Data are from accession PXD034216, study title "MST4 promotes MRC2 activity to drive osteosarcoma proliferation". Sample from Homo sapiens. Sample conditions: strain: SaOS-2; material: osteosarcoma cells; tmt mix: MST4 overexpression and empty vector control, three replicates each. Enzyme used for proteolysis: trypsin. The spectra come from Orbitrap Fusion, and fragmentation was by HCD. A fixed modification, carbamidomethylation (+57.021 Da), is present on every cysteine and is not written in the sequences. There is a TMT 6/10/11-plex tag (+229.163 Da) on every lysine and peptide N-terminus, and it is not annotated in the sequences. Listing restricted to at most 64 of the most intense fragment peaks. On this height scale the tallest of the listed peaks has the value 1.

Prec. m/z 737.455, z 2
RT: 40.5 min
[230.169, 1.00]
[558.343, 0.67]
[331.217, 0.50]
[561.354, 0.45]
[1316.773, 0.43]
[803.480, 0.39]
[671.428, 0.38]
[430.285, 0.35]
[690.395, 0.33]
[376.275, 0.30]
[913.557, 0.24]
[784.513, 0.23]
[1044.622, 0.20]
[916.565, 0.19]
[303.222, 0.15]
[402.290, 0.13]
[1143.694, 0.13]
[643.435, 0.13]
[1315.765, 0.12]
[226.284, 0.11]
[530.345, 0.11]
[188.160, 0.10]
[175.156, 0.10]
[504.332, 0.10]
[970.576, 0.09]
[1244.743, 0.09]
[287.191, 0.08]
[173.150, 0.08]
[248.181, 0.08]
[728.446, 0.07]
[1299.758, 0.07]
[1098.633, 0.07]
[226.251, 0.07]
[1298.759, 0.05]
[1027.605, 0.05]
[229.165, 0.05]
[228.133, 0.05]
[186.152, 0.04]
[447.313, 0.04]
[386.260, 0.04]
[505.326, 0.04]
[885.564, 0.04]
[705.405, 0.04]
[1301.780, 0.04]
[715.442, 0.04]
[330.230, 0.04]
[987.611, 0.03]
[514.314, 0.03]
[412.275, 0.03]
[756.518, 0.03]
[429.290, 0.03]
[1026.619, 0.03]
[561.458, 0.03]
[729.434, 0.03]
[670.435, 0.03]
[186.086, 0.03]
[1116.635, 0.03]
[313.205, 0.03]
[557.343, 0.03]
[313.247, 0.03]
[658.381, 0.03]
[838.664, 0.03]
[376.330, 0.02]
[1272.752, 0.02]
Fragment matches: {"internal GQ": 186.086, "internal VQ": 228.133, "cleaved tag": 230.169, "a1": 303.222, "b1": 331.217, "y1": 376.275, "a2": 402.290, "b2-H2O": 412.275, "b2": 430.285, "y2": 504.332, "a3": 530.345, "b3": 558.343, "y3": 561.354, "a4": 643.435, "b4": 671.428, "y4": 690.395, "precursor-H2O²⁺": 728.446, "a5": 756.518, "b5": 784.513, "y5": 803.480, "a6": 885.564, "b6": 913.557, "y6": 916.565, "b7": 970.576, "y7-H2O": 1026.619, "y7-NH3": 1027.605, "y7": 1044.622, "b8": 1098.633, "y8": 1143.694}
ID: TVQILEGQK, probability 99%
PTMs: only the fixed ones
Matched intensity: 75%
Cleavages seen: 8 of 8
Taxon: Homo sapiens
Neutral mass: 1472.895 Da